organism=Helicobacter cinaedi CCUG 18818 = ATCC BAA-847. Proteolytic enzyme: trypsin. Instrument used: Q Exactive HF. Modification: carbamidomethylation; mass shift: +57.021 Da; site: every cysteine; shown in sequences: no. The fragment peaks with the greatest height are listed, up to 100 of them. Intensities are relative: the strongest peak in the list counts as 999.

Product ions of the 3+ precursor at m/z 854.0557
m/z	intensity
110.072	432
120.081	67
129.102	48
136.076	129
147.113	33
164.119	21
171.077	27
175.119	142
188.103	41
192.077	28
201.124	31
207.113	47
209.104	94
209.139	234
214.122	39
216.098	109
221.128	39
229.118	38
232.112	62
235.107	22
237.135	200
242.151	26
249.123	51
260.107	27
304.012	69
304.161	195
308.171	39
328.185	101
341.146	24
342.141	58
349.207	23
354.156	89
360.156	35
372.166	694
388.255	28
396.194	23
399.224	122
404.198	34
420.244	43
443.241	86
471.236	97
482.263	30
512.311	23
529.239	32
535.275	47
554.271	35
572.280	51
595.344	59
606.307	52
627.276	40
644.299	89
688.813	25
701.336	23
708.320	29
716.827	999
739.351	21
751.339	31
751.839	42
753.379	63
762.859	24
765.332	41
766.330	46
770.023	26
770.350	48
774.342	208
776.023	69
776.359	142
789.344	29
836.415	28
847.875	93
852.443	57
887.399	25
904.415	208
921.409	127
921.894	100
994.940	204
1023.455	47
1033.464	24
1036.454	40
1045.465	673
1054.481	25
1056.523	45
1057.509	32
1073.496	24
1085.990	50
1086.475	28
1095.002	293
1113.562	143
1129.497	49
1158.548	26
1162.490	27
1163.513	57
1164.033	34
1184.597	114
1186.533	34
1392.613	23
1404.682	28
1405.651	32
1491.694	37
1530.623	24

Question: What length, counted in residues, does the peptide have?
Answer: 21 amino acid residues.

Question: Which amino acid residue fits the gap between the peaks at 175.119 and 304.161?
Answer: Subtraction gives 129.042, which matches the residue mass of glutamate (E) (129.043).

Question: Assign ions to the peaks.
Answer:
- 175.119: y1
- 304.161: y2
- 644.299: y5
- 904.415: y7
- 1033.464: y8
- 1162.490: y9
- 716.827: y12 2+
- 774.342: y13 2+
- 847.875: y14 2+
- 921.409: y15 2+
- 994.940: y16 2+
- 1045.465: y17 2+
- 1095.002: y18 2+
- 1163.513: y19 2+
- 776.023: y19 3+
- 235.107: b2
- 372.166: b3
- 471.236: b4
- 572.280: b5
- 529.239: y4-H2O
- 627.276: y5-NH3
- 789.344: y6-H2O
- 887.399: y7-NH3
- 708.320: y12-NH3 2+
- 765.332: y13-H2O 2+
- 1036.454: y17-H2O 2+
- 1085.990: y18-H2O 2+
- 1086.475: y18-NH3 2+
- 354.156: b3-H2O
- 554.271: b5-H2O
- 701.336: b6-H2O
- 207.113: a2
- 443.241: a4
- 201.124: internal-VT
- 209.104: internal-AH
- 209.139: internal-HV-CO
- 221.128: internal-TF-CO
- 237.135: internal-HV
- 249.123: internal-TF
- 308.171: internal-AHV
- 341.146: internal-PNE
- 396.194: internal-TFF
- 110.072: imm(H)
- 120.081: imm(F)
- 136.076: imm(Y)
- 776.359: y19 3+ iso1

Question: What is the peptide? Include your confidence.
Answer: YAHVTFFFN[Deamidated]GGREEPYPNEER
Confidence: 0.99